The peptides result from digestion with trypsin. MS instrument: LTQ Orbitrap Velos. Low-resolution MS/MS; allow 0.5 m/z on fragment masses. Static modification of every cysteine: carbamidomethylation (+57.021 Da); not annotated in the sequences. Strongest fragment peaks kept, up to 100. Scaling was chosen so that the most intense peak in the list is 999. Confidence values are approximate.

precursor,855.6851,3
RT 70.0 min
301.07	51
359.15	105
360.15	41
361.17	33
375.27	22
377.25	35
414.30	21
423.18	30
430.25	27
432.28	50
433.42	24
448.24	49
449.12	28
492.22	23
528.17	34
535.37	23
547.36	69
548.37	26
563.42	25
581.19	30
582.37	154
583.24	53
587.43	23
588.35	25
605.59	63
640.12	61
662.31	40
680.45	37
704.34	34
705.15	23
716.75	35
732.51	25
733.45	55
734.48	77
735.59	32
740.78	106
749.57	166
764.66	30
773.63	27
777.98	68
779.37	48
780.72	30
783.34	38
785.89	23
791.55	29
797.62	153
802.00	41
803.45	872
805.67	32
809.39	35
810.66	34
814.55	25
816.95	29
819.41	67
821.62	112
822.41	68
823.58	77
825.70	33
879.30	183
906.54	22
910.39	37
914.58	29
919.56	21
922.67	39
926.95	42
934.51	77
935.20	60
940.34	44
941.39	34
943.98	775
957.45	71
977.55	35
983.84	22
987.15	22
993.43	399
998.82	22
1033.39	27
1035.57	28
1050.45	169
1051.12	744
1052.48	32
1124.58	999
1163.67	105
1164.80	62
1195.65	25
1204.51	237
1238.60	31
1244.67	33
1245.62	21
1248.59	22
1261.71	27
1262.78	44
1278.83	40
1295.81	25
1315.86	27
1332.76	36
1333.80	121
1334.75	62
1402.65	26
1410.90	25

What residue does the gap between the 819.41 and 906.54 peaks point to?
It works out to 87.13, which fits serine (S) (residue mass 87.03).

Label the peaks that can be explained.
* 819.41 = y7
* 906.54 = y8
* 1163.67 = y10
* 582.37 = y10²⁺
* 879.30 = y15²⁺
* 1050.45 = y18²⁺
* 803.45 = y20³⁺
* 581.19 = b5
* 809.39 = b7
* 1402.65 = b12
* 821.62 = y14²⁺ or b14-H2O²⁺
* 1164.80 = y10+i

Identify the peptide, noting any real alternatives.
ASCFDVEDSFEDPCSNSVDKEK [99%]

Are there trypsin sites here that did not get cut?
1, located after K20.

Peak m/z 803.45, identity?
m/z 803.45 is identified as y20³⁺, representing the last 20 residues (CFDVEDSFEDPCSNSVDKEK), charge 3+.

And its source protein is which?
Mucin-5B (MUC5B, Q98UI9), residues 567 to 588 (not unique: other genes encoding it, 1).